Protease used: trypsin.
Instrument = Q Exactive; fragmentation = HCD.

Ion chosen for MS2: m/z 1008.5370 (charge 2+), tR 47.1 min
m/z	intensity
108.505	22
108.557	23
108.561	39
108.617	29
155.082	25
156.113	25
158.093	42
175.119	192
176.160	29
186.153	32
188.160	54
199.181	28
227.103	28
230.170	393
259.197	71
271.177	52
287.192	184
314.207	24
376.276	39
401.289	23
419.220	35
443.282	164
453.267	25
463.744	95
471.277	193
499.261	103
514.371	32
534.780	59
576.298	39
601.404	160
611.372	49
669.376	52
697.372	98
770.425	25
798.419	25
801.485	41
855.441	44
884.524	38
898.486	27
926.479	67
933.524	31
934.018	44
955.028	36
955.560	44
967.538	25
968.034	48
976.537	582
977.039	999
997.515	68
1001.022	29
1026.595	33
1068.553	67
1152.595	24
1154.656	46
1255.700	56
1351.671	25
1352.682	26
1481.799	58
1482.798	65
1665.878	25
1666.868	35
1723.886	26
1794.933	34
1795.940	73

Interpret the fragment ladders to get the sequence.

Since the precursor at m/z 1008.5370 has charge 2+, its neutral mass is 2015.059 Da.

The y series is read from the C-terminus and starts from water plus a proton (19.018):
y1 175.119: +156.101 = R
y3 401.289: +226.170 = perhaps L/I + L/I
y4 514.371: +113.082 = L/I
y5 601.404: +87.033 = S
y7 801.485: +200.081 = possibly A + E (order not shown)
Interval from the last y ion to the full peptide (MH+): 1214.58 = an open gap

b-ion ladder, read starting at the N-terminus, from a single proton (1.007):
b1 287.192: +286.185 = G with the terminal +229.16
b3 471.277: +184.085 = possibly P + S (order not shown)
b5 697.372: +226.095 = possibly E + P (order not shown)
b6 798.419: +101.047 = T
b7 855.441: +57.022 = G
b8 926.479: +71.038 = A
b9 997.515: +71.036 = A
b10 1068.553: +71.038 = A

From b 1068.553, y 801.485 and the neutral mass: 147.04 = M(+15.99)

What the steps support is [TMT6plex]-G{184.085}{226.095}TGAAAM[Oxidation]{200.081}SL{226.170}R; they leave the rest open. Leu and Ile weigh the same, so both are written L.

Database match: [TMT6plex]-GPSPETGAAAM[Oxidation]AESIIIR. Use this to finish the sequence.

184.085 Da is PS, whose residues add up to 184.085.
226.095 Da is PE, whose residues add up to 226.095.
200.081 Da is AE, whose residues add up to 200.080.
226.170 Da is II, whose residues add up to 226.168.
Peptide mass: 2015.056 Da (calculated).

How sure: firm
Explained peaks:
y_1-NH3: 158.093
y_1: 175.119
intact tag: 230.170
a_1: 259.197
y_2-NH3: 271.177
b_1: 287.192
int. SII: 314.207
y_3: 401.289
a_3: 443.282
b_3-H2O: 453.267
b_3: 471.277
y_4: 514.371
y_5: 601.404
a_5: 669.376
b_5: 697.372
a_6: 770.425
b_6: 798.419
y_7: 801.485
b_7: 855.441
y_8-CH4SO: 884.524
a_8: 898.486
b_8: 926.479
y_9-CH4SO: 955.560
p-CH4SO 2+: 976.537
p-CH4SO 2+ isotope: 977.039
b_9: 997.515
y_10-CH4SO: 1026.595
b_10: 1068.553
y_12-CH4SO: 1154.656
y_13-CH4SO: 1255.700
b_13-CH4SO: 1351.671
b_13-CH4SO isotope: 1352.682
y_15-CH4SO: 1481.799
y_15-CH4SO isotope: 1482.798
y_17-CH4SO: 1665.878
y_17-CH4SO isotope: 1666.868